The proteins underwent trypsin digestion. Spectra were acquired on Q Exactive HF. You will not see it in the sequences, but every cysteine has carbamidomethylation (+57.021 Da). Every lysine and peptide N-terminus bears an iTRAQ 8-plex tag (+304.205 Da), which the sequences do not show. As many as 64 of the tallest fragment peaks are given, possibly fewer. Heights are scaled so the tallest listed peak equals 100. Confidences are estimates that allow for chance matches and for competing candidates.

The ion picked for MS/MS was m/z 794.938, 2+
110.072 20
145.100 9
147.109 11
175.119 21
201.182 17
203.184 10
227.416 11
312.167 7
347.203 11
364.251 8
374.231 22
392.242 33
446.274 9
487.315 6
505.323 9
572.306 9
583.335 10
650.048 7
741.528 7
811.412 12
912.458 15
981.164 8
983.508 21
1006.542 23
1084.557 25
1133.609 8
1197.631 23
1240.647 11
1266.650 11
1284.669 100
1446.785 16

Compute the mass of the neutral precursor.
1587.861 Da [(m/z − 1.00728) × 2].

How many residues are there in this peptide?
A total of 13 residues.

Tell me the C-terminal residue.
R, that is, arginine.

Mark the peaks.
ion	m/z
y1	175.119
y3	347.203
y4	446.274
y5	583.335
y8	811.412
y9	912.458
y10	983.508
y11	1084.557
y12	1197.631
b1	392.242
b2	505.323
b8	1006.542
b9^2	572.306
b2-18	487.315
a1	364.251
imm. H	110.072

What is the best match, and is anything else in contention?
SLTATGGNHVTAR - confident, 99%

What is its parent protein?
Filamin C (FLNC, A0A452FH25), residues 1280 to 1292; the same sequence is also encoded elsewhere (other genes: 1).

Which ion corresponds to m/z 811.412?
At m/z 811.412: y8, corresponding to the last 8 residues (GGNHVTAR), charge 1+.

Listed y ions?
y1, y3, y4, y5, y8, y9, y10, y11 and y12.

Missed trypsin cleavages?
Zero missed sites.